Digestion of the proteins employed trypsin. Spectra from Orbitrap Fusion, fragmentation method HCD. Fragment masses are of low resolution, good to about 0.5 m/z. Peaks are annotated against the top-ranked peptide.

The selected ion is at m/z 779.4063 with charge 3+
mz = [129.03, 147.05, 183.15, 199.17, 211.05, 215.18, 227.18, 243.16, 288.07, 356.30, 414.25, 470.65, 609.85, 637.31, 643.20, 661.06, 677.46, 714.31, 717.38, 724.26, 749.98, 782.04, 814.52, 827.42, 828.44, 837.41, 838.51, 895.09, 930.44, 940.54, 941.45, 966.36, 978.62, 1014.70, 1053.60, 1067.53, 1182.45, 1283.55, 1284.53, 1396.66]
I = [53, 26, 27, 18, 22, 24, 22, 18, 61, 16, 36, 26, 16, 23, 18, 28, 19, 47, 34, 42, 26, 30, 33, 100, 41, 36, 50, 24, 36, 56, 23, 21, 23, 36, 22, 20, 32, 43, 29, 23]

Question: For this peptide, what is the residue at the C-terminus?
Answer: Lysine, i.e. K.

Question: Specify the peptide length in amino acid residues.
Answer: It has 20 residues.

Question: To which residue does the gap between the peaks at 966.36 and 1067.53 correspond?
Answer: The gap equals 101.17 and corresponds to threonine (T), which has a residue mass of 101.05.

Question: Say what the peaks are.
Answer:
147.05	y1
637.31	y5
724.26	y6
837.41	y7
966.36	y8
1067.53	y9
1182.45	y10
1283.55	y11
1396.66	y12
643.20	b5
714.31	b6
827.42	b7
414.25	b7(2+)
940.54	b8
470.65	b8(2+)
1053.60	b9
838.51	y15-H2O(2+)
895.09	y16-H2O(2+)
129.03	a1 or y1-H2O
828.44	b7+i
941.45	b8+i
1284.53	y11+i

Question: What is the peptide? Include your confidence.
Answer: RM[Oxidation]EPIAIIITDTEISEFDVK
Probability correct: 99%
Also possible: none found

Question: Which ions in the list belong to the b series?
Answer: b5, b6, b7, b8 and b9.

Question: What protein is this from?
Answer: A-kinase anchor protein 5 (Akap5, D3YVF0), residues 652 to 671.

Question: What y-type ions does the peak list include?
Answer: y1, y5, y6, y7, y8, y9, y10, y11 and y12.